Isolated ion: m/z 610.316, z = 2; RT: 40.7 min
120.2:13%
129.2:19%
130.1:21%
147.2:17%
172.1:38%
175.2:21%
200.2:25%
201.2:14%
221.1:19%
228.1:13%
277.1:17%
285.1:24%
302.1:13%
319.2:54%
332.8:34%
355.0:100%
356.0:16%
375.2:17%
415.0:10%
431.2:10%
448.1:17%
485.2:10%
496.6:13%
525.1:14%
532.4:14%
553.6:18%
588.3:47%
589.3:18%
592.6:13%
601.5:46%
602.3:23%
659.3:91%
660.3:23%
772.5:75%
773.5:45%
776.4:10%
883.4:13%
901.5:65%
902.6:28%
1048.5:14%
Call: NGFELAGRPMK, 99%
Monoisotopic mass: 1218.6179 Da; Share of listed intensity explained: 62%; Backbone bonds with an ion: 8 of 10; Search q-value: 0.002; Cleavage: one end was not made by the enzyme
Peaks accounted for: y1-NH3 (130.1), y1 (147.2), b2 (172.1), b3-NH3 (302.1), b3 (319.2), y3 (375.2), b4-NH3 (431.2), b4 (448.1), y9^2 (525.1), y10^2 (553.6), y5 (588.3), y5+i (589.3), p-H2O^2 (601.5), y6 (659.3), y6+i (660.3), y7 (772.5), y7+i (773.5), y8 (901.5), y8+i (902.6), y9 (1048.5)

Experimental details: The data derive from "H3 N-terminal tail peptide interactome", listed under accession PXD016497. Sample source (organism): Xenopus laevis. Sample conditions: material: egg extract; extract: biotinylated H3.3 N-terminal tail peptide pull-down, streptavidin beads. Proteolytic enzyme: trypsin. Data were collected with HCD fragmentation on Orbitrap Fusion. MS2 resolution: low (0.5 m/z tolerance).